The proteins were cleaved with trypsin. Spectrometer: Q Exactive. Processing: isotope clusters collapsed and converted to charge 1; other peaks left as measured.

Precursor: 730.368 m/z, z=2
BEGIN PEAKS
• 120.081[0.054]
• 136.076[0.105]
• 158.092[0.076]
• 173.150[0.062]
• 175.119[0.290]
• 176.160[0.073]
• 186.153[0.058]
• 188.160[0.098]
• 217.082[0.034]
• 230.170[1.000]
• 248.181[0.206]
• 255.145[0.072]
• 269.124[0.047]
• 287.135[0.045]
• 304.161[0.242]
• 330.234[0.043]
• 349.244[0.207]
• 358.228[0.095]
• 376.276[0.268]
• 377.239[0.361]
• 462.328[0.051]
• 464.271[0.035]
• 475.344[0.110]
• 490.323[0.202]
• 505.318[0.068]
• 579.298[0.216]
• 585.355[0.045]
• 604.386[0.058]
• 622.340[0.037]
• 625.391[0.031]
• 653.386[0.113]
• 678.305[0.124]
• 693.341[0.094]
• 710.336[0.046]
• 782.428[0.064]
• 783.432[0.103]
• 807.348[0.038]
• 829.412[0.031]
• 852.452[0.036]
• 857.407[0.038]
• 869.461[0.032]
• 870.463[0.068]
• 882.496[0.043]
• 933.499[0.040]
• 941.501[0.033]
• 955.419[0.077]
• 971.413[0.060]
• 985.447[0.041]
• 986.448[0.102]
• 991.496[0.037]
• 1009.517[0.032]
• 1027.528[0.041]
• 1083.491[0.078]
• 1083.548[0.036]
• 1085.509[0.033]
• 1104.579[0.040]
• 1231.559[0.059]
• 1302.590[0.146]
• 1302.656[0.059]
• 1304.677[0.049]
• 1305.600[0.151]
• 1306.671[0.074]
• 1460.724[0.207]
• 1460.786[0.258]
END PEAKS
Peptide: [TMT6plex]-FLYESASEER, 99%
Chemical formula: C62[13C]4H99N14[15N]O22; Bond coverage: 8 of 9; Stretches of unproven order: A6-S7
Ions assigned:
120.081 immonium F
136.076 immonium Y
158.092 y1-NH3
175.119 y1
230.170 whole tag
287.135 y2-NH3
304.161 y2
349.244 a1
377.239 b1
462.328 a2
490.323 b2
625.391 a3
653.386 b3
678.305 y6
782.428 b4
807.348 y7
869.461 b5
1009.517 b7-H2O
1027.528 b7
1083.491 y9